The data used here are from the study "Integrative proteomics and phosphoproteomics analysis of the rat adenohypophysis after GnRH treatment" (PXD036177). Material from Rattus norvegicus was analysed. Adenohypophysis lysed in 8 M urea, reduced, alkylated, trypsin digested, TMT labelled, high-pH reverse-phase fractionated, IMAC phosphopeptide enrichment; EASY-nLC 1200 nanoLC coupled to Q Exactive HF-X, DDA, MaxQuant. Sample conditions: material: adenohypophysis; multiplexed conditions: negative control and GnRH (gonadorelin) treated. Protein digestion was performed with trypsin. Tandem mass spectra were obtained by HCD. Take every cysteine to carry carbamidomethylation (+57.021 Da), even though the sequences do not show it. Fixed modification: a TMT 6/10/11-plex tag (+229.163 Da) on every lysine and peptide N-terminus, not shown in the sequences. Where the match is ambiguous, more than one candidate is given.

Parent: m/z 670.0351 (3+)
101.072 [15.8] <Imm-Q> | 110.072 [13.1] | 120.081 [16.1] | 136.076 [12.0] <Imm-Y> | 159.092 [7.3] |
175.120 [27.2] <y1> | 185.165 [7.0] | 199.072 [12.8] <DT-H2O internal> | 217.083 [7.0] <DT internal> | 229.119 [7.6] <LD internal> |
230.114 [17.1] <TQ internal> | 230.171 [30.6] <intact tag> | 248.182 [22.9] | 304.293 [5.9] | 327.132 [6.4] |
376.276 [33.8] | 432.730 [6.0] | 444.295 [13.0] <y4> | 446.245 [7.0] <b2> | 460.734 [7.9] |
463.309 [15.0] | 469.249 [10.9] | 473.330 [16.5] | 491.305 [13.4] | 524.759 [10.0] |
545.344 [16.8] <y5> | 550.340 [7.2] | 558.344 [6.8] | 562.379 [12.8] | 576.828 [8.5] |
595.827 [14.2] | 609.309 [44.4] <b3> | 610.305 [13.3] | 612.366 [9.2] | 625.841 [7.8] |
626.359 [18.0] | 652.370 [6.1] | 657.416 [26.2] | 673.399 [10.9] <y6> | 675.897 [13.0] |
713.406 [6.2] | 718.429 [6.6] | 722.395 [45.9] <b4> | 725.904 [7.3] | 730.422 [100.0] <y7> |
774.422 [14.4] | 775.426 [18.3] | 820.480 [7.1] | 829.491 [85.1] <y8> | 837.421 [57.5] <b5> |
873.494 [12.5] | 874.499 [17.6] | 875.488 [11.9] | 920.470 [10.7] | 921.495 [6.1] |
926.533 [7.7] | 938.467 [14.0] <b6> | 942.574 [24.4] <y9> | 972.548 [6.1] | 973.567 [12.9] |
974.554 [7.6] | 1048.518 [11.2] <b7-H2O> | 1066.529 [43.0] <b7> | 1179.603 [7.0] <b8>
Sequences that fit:
1. DTYLDTQIVGQTGVIR (prob. 0.99)
Modified residues: only the fixed ones; Chemical formula: C85[13C]4H147N22[15N]O29; Calculated monoisotopic mass: 2007.0840 Da; Precursor error: -0.2 ppm; Backbone bonds with an ion: 12 of 15; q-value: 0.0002; Taxon: Rattus norvegicus; Precursor neutral mass: 2007.083 Da